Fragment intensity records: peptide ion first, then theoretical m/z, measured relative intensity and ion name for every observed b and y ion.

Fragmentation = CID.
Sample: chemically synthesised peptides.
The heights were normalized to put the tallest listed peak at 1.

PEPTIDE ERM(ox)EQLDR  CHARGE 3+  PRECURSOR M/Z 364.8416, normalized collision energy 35
175.119 0.06 "y1"
202.119 0.09 "y3^2+"
266.148 0.08 "y4^2+"
281.618 0.06 "b4^2+"
290.146 0.57 "y2"
345.647 0.12 "b5^2+"
402.189 0.03 "b6^2+"
403.230 1.00 "y3"
404.187 0.19 "y6^2+"
433.186 0.03 "b3"
459.703 0.07 "b7^2+"
482.237 0.02 "y7^2+"
531.289 0.07 "y4"
562.229 0.05 "b4"
690.288 0.01 "b5"

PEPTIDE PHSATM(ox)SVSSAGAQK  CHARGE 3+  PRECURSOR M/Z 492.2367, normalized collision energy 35
235.119 0.01 "b2"
321.139 0.05 "b6^2+"
324.669 0.10 "y7^2+"
346.208 0.03 "y3"
364.655 0.08 "b7^2+"
374.203 0.03 "y8^2+"
403.230 0.18 "y4"
414.189 0.47 "b8^2+"
417.719 0.02 "y9^2+"
457.705 0.19 "b9^2+"
474.267 0.21 "y5"
501.221 0.02 "b10^2+"
536.740 0.06 "b11^2+"
561.299 0.15 "y6"
565.251 0.01 "b12^2+"
600.769 0.02 "b13^2+"
641.271 0.03 "b6"
648.331 1.00 "y7"
664.799 0.07 "b14^2+"
728.303 0.06 "b7"
747.400 0.02 "y8"
827.372 0.06 "b8"
834.432 0.03 "y9"

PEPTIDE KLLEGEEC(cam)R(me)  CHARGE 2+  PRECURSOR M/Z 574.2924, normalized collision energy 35
189.135 0.01 "y1"
242.186 0.08 "b2"
242.660 0.02 "b4^2+"
304.129 0.02 "y4^2+"
349.165 0.13 "y2"
355.270 0.08 "b3"
453.703 0.01 "y7^2+"
478.208 0.15 "y3"
484.313 0.14 "b4"
510.245 0.03 "y8^2+"
541.334 0.07 "b5"
607.250 0.08 "y4"
664.272 0.78 "y5"
670.377 0.07 "b6"
793.315 0.57 "y6"
799.420 0.08 "b7"
906.399 1.00 "y7"
959.450 0.04 "b8"
1019.483 0.56 "y8"

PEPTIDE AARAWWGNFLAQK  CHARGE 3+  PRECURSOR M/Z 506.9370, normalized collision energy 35
147.113 0.04 "y1"
185.614 0.03 "b4^2+"
230.150 0.05 "y4^2+"
275.171 0.07 "y2"
278.653 0.11 "b5^2+"
299.183 0.06 "b3"
303.684 0.16 "y5^2+"
346.208 0.62 "y3"
360.706 0.62 "y6^2+"
370.220 0.10 "b4"
371.693 1.00 "b6^2+"
389.216 0.32 "y7^2+"
400.204 0.60 "b7^2+"
457.225 0.38 "b8^2+"
459.293 0.97 "y4"
482.256 0.44 "y8^2+"
530.759 0.45 "b9^2+"
556.299 0.40 "b5"
575.296 0.03 "y9^2+"
587.301 0.24 "b10^2+"
606.361 0.60 "y5"
610.814 0.05 "y10^2+"
622.820 0.26 "b11^2+"
686.849 0.24 "b12^2+"
688.865 0.10 "y11^2+"
720.404 0.63 "y6"
724.383 0.06 "y12^2+"
742.378 0.38 "b6"
777.425 0.59 "y7"
799.400 0.21 "b7"
913.443 0.13 "b8"
963.505 0.05 "y8"
1060.511 0.03 "b9"

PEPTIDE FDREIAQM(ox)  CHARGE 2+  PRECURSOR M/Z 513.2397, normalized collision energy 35
166.053 0.42 "y1"
263.103 0.04 "b2"
294.112 0.23 "y2"
331.169 0.02 "b5^2+"
365.149 0.52 "y3"
419.204 0.06 "b3"
430.717 0.14 "b7^2+"
439.705 0.04 "y7^2+"
478.233 0.07 "y4"
548.246 0.07 "b4"
607.276 0.03 "y5"
661.330 0.93 "b5"
732.367 0.68 "b6"
763.377 0.08 "y6"
860.426 1.00 "b7"
878.404 0.02 "y7"